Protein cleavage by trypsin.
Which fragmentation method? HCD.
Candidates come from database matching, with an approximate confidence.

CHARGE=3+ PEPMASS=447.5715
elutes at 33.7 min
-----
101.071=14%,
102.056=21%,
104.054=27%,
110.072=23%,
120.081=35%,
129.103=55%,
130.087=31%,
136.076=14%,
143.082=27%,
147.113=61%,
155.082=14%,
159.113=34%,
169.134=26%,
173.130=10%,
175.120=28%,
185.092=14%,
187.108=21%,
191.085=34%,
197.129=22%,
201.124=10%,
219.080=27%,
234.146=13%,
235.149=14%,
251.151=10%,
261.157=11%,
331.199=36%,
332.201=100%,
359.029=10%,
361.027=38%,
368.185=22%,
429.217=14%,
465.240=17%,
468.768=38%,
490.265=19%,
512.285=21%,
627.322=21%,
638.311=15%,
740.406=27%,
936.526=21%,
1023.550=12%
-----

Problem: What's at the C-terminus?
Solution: That is lysine (K).

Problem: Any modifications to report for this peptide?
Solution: No.

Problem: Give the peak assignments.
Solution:
- 101.071: imm(Q)
- 104.054: imm(M)
- 110.072: imm(H)
- 129.103: y1-H2O+
- 130.087: y1-NH3+
- 147.113: y1+
- 159.113: a2+
- 187.108: b2+
- 261.157: y2+
- 468.768: y8++
- 490.265: y4+
- 512.285: y9++
- 627.322: y5+
- 740.406: y6+
- 936.526: y8+

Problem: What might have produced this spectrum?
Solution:
1. VSMSPVLHTQNK, probability 0.99

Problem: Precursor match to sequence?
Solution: That is an error of +0.6 ppm, since the calculated m/z is 447.5712.

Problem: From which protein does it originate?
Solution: Nuclear pore membrane glycoprotein 210 (NUP210, Q8TEM1), residues 1379 to 1390.